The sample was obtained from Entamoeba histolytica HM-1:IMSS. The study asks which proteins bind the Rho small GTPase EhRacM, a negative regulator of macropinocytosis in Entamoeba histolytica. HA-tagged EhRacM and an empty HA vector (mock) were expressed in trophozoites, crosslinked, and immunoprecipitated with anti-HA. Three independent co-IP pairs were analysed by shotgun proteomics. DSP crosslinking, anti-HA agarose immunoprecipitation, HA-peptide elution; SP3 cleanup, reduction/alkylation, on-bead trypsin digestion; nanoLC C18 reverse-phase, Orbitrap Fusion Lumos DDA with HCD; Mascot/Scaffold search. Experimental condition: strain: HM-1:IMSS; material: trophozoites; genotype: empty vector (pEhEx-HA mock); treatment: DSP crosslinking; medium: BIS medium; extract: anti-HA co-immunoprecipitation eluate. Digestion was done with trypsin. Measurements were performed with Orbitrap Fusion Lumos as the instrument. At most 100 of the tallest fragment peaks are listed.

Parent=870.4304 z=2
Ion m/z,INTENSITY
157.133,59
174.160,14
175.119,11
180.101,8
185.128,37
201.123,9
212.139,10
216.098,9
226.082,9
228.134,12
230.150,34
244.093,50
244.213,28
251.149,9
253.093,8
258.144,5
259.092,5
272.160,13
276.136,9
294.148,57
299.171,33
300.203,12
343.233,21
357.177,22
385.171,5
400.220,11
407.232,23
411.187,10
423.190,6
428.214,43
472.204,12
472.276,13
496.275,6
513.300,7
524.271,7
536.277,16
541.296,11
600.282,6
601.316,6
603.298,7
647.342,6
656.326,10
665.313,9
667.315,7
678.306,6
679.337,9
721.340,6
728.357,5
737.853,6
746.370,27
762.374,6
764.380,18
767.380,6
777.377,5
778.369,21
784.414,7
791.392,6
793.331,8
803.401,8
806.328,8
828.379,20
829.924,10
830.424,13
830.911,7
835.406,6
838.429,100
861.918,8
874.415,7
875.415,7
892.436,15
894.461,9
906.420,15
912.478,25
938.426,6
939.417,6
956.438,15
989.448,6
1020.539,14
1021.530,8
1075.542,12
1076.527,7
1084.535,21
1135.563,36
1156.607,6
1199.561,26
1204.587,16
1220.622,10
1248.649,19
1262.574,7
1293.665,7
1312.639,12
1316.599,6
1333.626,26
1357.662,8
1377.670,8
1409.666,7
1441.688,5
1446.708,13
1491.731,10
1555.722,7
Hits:
  ALNELDKQYEELM[+15.9949]K | very high
Mods: oxidation on M13
Chemical formula: C75H122N18O27S
Error: +0.9 ppm
Protein match: Uncharacterized protein (EHI_083620, C4M946)
Residues whose order the peaks leave open: A1-L2, M13-K14
Matched peaks: [(294.15, "y2 +M[+15.9949]K"), (407.23, "y3 +L"), (536.28, "y4 +E"), (665.31, "y5 +E"), (828.38, "y6 +Y"), (956.44, "y7 +Q"), (1084.54, "y8 +K"), (1199.56, "y9 +D"), (600.28, "y9^2"), (1312.64, "y10 +L"), (1441.69, "y11 +E"), (721.34, "y11^2"), (1555.72, "y12 +N"), (778.37, "y12^2"), (185.13, "b2 +AL"), (299.17, "b3 +N"), (428.21, "b4 +E"), (541.30, "b5 +L"), (656.33, "b6 +D"), (784.41, "b7 +K"), (912.48, "b8 +Q"), (1075.54, "b9 +Y"), (1204.59, "b10 +E"), (1333.63, "b11 +E"), (667.32, "b11^2"), (1446.71, "b12 +L"), (230.15, "y2-64"), (276.14, "y2-18"), (343.23, "y3-64"), (472.28, "y4-64"), (601.32, "y5-64"), (764.38, "y6-64"), (892.44, "y7-64"), (938.43, "y7-18"), (939.42, "y7-17"), (1020.54, "y8-64"), (1135.56, "y9-64"), (1248.65, "y10-64"), (1491.73, "y12-64"), (746.37, "y12-64^2"), (411.19, "b4-17"), (524.27, "b5-17"), (894.46, "b8-18"), (1316.60, "b11-17"), (157.13, "a2"), (400.22, "a4"), (513.30, "a5"), (838.43, "prec-64^2"), (861.92, "prec-17^2"), (216.10, "int NE-28"), (226.08, "int NE-18"), (228.13, "int LN"), (244.09, "int NE"), (259.09, "int EE"), (357.18, "int LNE"), (472.20, "int NELD")]